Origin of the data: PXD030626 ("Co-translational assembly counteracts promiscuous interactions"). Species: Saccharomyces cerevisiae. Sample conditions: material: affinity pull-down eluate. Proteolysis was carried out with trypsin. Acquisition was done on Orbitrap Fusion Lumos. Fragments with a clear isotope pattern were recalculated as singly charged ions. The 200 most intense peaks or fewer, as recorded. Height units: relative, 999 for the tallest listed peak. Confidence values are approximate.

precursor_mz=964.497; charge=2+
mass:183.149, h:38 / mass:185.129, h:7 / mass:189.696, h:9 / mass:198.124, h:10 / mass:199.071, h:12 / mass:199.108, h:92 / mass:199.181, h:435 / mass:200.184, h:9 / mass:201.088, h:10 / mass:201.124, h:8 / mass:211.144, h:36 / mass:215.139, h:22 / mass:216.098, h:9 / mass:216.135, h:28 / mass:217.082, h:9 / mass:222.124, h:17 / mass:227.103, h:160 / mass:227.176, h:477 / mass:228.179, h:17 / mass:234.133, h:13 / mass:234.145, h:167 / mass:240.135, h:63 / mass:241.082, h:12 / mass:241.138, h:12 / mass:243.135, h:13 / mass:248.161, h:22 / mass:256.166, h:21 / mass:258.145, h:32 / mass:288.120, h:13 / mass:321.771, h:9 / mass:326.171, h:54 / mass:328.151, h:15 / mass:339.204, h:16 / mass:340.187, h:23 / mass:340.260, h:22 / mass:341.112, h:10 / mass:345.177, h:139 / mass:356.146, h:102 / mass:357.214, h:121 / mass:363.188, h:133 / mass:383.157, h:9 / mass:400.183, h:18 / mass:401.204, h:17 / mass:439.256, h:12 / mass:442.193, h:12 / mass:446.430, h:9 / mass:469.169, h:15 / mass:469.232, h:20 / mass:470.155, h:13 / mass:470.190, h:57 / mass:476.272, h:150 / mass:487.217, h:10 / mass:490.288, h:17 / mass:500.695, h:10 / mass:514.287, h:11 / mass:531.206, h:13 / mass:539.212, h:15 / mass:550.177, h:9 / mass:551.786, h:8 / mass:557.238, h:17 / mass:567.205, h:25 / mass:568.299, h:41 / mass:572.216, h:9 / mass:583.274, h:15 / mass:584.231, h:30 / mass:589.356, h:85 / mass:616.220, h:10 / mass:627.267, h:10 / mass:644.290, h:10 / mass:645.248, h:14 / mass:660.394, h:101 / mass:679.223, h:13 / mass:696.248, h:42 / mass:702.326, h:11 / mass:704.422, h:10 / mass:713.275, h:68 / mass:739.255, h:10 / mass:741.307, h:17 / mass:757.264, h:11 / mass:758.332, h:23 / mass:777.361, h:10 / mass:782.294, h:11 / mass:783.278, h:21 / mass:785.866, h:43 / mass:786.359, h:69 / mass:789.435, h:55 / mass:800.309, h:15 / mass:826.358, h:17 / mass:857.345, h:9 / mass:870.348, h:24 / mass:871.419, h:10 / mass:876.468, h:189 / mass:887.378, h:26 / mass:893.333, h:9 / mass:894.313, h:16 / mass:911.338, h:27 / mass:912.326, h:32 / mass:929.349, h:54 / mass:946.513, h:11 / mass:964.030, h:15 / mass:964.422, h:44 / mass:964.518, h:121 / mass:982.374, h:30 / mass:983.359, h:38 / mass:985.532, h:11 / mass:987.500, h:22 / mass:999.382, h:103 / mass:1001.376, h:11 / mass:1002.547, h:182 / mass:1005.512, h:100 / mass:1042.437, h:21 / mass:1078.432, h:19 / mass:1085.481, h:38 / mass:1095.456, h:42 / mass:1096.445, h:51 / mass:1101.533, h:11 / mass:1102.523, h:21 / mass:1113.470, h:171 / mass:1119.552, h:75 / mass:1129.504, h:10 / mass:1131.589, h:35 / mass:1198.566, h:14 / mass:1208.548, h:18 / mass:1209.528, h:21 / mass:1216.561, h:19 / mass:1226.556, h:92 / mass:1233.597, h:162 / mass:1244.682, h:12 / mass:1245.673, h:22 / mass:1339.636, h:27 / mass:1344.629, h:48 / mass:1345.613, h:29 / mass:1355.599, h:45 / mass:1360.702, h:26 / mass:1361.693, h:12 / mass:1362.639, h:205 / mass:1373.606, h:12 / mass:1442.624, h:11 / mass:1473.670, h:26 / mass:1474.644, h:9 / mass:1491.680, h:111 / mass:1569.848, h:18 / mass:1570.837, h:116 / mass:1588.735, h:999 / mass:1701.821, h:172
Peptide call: LILPEENNESEALIESK
How sure: 0.99
Modifications: none
Elemental formula: C83H138N20O32
Intensity explained: 65%
Bond coverage: 14 of 16
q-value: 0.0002
Protein match: Exocyst complex component SEC3 (SEC3, P33332)
Observed mass: 1926.979 Da
Order taken from the database: S16-K17
Interpreted peaks:
183.15: int LP-CO
185.13: int AL
199.07: int ES-H2O
199.11: int PE-CO
199.18: a2+
200.18: a2+ isotope
201.09: int EA
211.14: int LP
215.14: int IE-CO
216.14: y2-H2O+
217.08: int ES
227.10: int PE
227.18: b2+
228.18: b2+ isotope
234.15: y2+
243.14: int IE
288.12: int SEA
340.19: int LPE
340.26: b3+
345.18: y3-H2O+
356.15: int PEE
363.19: y3+
401.20: int SEAL
469.23: int LPEE
470.19: int PEEN
476.27: y4+
584.23: int PEENN
589.36: y5+
660.39: y6+
713.28: int PEENNE
785.87: y14-H2O++
786.36: y14-NH3++
789.44: y7+
876.47: y8+
987.50: y9-H2O+
1005.51: y9+
1101.53: y10-H2O+
1102.52: y10-NH3+
1119.55: y10+
1216.56: y11-NH3+
1233.60: y11+
1339.64: b12+
1344.63: y12-H2O+
1345.61: y12-NH3+
1362.64: y12+
1473.67: y13-H2O+
1474.64: y13-NH3+
1491.68: y13+
1588.74: y14+
1701.82: y15+